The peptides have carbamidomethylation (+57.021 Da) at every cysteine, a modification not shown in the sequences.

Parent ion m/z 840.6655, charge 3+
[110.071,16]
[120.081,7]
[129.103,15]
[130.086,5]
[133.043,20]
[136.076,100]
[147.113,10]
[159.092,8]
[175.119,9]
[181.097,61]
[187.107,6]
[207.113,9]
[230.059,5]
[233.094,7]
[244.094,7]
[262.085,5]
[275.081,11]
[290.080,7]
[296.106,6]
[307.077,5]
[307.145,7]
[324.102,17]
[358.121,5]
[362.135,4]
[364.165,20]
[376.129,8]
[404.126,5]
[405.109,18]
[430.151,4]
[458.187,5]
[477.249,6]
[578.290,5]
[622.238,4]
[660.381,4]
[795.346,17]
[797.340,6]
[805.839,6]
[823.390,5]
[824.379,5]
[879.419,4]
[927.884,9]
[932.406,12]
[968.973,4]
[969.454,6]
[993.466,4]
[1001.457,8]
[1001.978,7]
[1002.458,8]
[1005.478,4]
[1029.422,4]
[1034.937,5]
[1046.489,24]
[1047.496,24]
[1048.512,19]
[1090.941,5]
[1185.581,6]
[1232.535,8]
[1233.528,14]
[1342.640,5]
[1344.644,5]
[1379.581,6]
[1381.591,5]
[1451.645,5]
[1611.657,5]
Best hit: YCEDVNECAFWNHGCTLGCK
Match probability: 99%
Calculated mass: 2518.9763 Da | Matched intensity: 48% | Backbone bonds with an ion: 11 of 19 | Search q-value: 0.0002 | Taxon: Homo sapiens | Stretches of unproven order: Y1-C2, E3-E7, C8-A9, W11-N12, G14-C15
Peak labels: 110.071 imm. H; 120.081 imm. F; 129.103 y1-18; 130.086 y1-17; 133.043 imm. C(cam); 136.076 imm. Y; 147.113 y1; 159.092 imm. W; 296.106 a2; 307.145 y2; 324.102 b2; 364.165 y3; 404.126 int. NEC; 405.109 int. CED; 458.187 y8-17^2+; 477.249 y4; 578.290 y5; 795.346 y7; 805.839 y13^2+; 932.406 y8; 1029.422 y9-17; 1232.535 y10; 1379.581 y11

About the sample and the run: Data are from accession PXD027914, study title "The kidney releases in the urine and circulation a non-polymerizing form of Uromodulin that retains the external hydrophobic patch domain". The specimen is from Homo sapiens. The sample: material: urine; method: Orbitrap Exploris 480, FAIMS 3 compensation voltages, 180 min gradient. The protease used was trypsin. Method used for fragmentation: HCD.